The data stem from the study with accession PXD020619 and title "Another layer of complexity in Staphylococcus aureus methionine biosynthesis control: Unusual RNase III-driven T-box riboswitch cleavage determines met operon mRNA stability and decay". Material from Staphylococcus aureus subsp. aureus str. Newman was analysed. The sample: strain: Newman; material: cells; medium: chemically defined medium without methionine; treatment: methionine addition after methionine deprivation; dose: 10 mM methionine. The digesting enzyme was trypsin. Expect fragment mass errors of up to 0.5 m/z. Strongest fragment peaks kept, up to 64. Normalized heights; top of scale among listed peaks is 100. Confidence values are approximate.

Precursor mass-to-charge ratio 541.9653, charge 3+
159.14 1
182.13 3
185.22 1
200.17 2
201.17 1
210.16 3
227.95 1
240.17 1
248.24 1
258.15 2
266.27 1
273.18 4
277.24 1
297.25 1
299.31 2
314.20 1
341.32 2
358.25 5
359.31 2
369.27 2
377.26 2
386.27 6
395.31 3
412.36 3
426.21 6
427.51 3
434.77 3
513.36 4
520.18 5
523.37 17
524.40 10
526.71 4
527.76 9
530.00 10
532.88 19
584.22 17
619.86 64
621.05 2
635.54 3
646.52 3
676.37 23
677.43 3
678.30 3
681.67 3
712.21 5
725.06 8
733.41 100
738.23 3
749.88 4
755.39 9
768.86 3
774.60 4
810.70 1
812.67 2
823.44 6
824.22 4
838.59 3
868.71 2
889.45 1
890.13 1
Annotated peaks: y9²⁺ (527.76), y10²⁺ (584.22), y11²⁺ (619.86), y13²⁺ (733.41), b3 (273.18), b4 (386.27), b4-NH3 (369.27), y12²⁺ or y6-NH3 (676.37)
Leading candidate: SANIALVVYADGEK[+8.0142]R[+10.0083]
How sure: almost certain
Alternatives: -
Modifications: a heavy SILAC label on K14 and a heavy SILAC label on R15
Monoisotopic mass: 1622.8747 Da
Mass error: -0.4 ppm
Matched intensity: 54%
Bond coverage: 5 of 14
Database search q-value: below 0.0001
Protein: Large ribosomal subunit protein uL2 (rplB, A6QJ89)
Protein positions: 88-102
Species: Staphylococcus aureus
Observed mass: 1622.874 Da
Order taken from the database: S1-A2, V7-R15